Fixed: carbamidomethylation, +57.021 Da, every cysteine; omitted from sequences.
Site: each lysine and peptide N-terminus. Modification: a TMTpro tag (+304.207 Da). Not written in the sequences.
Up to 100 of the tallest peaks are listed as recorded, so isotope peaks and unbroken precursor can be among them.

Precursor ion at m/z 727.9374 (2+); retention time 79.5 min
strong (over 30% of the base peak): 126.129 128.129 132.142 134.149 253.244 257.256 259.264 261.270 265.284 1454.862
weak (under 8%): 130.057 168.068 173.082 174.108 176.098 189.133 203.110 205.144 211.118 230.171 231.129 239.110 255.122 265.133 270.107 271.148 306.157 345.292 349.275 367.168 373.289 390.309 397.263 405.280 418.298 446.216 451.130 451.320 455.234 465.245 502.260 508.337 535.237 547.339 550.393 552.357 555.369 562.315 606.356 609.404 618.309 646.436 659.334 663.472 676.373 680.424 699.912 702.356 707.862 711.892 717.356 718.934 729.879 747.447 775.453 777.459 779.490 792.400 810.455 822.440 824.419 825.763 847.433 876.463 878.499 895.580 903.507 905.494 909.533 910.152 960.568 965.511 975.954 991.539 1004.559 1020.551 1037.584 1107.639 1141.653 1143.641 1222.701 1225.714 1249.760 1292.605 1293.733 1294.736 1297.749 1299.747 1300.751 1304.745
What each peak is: tag reporter 126.129; tag reporter 128.129; tag reporter 132.142; tag reporter 134.149; a1+ 390.309; b1+ 418.298; y1+ 451.320; b2+ 547.339; y2+ 552.357; b3+ 676.373; y3+ 680.424; parent-H2O++ 718.934; b4+ 775.453; y4+ 779.490; b5+ 903.507; b6+ 1004.559; y6-NH3+ 1020.551; y6+ 1037.584; parent+ 1454.862
Sequences that fit:
  LEEVQTK: 90%
Modified residues: only the fixed ones
Elemental formula: C52[13C]14H113N11[15N]4O20
Intensity explained: 47%
Bond coverage: 6 of 6
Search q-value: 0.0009
Precursor neutral mass: 1453.860 Da
Order not fixed by the main ion series: none

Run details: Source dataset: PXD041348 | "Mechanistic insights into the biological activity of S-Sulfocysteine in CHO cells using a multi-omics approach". organism=Cricetulus griseus. Recorded for this sample: run type: fraction series; strain: CHO-K1 GS; material: cells; extract: tryptic peptides, high pH reversed-phase fraction; fraction: fraction 2. Proteolytic enzyme: trypsin. The peptides were measured on timsTOF Pro.